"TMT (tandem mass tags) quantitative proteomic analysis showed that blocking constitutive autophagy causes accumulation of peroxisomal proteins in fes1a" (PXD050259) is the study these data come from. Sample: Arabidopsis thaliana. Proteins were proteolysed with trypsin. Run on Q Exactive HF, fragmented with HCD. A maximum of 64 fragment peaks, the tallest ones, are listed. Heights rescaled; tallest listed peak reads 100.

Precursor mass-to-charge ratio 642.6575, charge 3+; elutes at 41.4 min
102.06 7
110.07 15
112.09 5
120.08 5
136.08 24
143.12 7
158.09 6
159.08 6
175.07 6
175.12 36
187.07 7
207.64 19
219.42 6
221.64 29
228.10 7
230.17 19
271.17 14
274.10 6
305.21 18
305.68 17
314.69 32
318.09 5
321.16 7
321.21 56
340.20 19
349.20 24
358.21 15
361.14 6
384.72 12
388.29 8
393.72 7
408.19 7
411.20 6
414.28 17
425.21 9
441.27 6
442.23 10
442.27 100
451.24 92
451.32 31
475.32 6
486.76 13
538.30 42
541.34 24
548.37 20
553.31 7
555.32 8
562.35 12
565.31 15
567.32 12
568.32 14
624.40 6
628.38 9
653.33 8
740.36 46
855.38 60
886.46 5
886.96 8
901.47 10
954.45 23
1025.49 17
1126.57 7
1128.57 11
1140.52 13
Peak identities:
| m/z | ion |
|---|---|
| 175.12 | y1 |
| 425.21 | y3 |
| 538.30 | y4 |
| 653.33 | y5 |
| 740.36 | y6 |
| 855.38 | y7 |
| 954.45 | y8 |
| 1025.49 | y9 |
| 1140.52 | y10 |
| 442.27 | b1 |
| 221.64 | b1(2+) |
| 541.34 | b2 |
| 271.17 | b2(2+) |
| 628.38 | b3 |
| 314.69 | b3(2+) |
| 358.21 | b4(2+) |
| 393.72 | b5(2+) |
| 901.47 | b6 |
| 451.24 | b6(2+) |
| 486.76 | b7(2+) |
| 158.09 | y1-NH3 |
| 321.16 | y2-NH3 |
| 408.19 | y3-NH3 |
| 305.68 | b3-H2O(2+) |
| 349.20 | b4-H2O(2+) |
| 384.72 | b5-H2O(2+) |
| 442.23 | b6-H2O(2+) |
| 414.28 | a1 |
| 159.08 | int(SA) |
| 175.07 | int(SS) |
| 187.07 | int(AD) |
| 274.10 | int(SAD) |
| 318.09 | int(DSD) |
| 361.14 | int(SSAD) |
| 110.07 | H immonium |
| 112.09 | R-NH3 immonium |
| 136.08 | Y immonium |
| 305.21 | cleaved tag |
Proposed peptide: (+304.21)-HVSSADAVDSDLSYR
Probability: 99%
PTMs: a TMTpro tag on the N-terminus; Chemical formula: C75[13C]7H129N21[15N]2O30; Calculated mass: 1924.9451 Da; Precursor error: +2.9 ppm; Bond coverage: 13 of 14; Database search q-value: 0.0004; Observed mass: 1924.951 Da; Order taken from the database: S13-Y14